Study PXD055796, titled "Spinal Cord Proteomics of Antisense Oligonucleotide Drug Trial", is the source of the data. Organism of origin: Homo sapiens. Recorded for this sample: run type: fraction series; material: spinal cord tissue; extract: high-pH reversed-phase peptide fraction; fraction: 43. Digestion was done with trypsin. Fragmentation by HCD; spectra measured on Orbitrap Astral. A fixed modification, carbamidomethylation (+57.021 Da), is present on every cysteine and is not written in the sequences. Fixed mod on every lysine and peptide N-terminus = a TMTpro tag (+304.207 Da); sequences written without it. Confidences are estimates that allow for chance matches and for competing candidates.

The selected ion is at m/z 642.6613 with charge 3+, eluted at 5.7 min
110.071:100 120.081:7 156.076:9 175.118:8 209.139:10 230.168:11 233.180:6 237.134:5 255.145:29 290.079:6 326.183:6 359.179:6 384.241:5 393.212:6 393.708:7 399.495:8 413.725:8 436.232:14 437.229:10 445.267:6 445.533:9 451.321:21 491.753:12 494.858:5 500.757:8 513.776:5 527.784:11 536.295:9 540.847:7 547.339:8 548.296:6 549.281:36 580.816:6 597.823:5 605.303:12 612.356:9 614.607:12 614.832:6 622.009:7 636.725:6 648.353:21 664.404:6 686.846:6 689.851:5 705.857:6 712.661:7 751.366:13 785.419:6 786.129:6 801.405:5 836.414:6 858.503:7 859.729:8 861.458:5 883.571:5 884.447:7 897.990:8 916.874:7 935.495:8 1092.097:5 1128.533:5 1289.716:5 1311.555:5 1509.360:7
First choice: EDVHSQVICEVAHV 99%
Elemental formula: C76[13C]7H133N21[15N]2O27S
Precursor error: -0.9 ppm
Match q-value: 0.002
Cleavage: one end was not made by the enzyme
Annotation: H immonium 110.07; b2 549.28; y2 255.15; b3 648.35; b10^2+ 751.37; b6-18^2+ 491.75; b6^2+ 500.76; b4^2+ 393.21; b12^2+ 836.41; b9^2+ 686.85; b4 785.42; y3 326.18; int. CE 290.08; y2-18 237.13; b8-18^2+ 597.82